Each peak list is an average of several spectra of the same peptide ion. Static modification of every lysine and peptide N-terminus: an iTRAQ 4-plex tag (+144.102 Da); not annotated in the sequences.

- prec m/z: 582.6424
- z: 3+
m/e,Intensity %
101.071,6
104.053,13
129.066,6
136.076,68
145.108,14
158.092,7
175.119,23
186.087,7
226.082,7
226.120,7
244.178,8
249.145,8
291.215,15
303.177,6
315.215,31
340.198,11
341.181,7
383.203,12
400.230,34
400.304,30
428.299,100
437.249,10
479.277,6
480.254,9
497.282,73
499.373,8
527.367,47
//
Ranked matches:
- VALVYGQMNEPPGAR: confident, 99%
Calculated mass: 1744.9052 Da
Backbone bonds with an ion: 8 of 14
Protein: ATP synthase subunit beta, chloroplastic (atpB, P19366)
Position in protein: 232-246
Order taken from the database: Y5-E10, G13-A14
What each peak is:
y1 +R	175.119
y3 +GA	303.177
y4 +P	400.230
y5 +P	497.282
y5^2+	249.145
b1 +V	244.178
b2 +A	315.215
b3 +L	428.299
b4 +V	527.367
y1-NH3	158.092
y4-NH3	383.203
y5-NH3	480.254
a3	400.304
a4	499.373
int GA	129.066
int GQ	186.087
int PGA	226.120
immonium Q	101.071
immonium M	104.053
immonium Y	136.076
cleaved tag	145.108

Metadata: Derived from Arabidopsis thaliana. Fragmentation mode: HCD.